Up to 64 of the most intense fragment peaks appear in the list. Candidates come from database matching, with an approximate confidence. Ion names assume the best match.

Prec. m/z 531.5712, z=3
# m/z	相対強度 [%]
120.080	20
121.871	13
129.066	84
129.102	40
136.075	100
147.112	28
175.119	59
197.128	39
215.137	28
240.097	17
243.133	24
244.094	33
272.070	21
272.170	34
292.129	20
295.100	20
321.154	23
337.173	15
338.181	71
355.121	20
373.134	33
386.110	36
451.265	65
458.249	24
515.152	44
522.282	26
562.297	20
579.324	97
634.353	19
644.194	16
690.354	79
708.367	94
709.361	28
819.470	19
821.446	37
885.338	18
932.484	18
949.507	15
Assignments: imm. Y 136.075; y1 175.119; int(LE-CO) 215.137; int(LE) 243.133; int(NE) 244.094; b2 272.070; y2-NH3 321.154; y2 338.181; int(NEE-H2O) 355.121; int(NEE) 373.134; b3 386.110; y3 451.265; b4 515.152; y4-NH3 562.297; y4 579.324; b5 644.194; y5-H2O 690.354; y5 708.367; y6 821.446; b7 885.338; y7-NH3 932.484; y7 949.507
Matches:
- (pyro)-EC(cam)NEEQLEQIYR [likely, 75%]

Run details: Sample origin: Caenorhabditis elegans. Sample details: material: embryos; treatment: heat stress (26 °C); extract: GFP-Trap immunoprecipitation. The digest was prepared with trypsin. MS/MS on Orbitrap Exploris 480, fragmentation by HCD.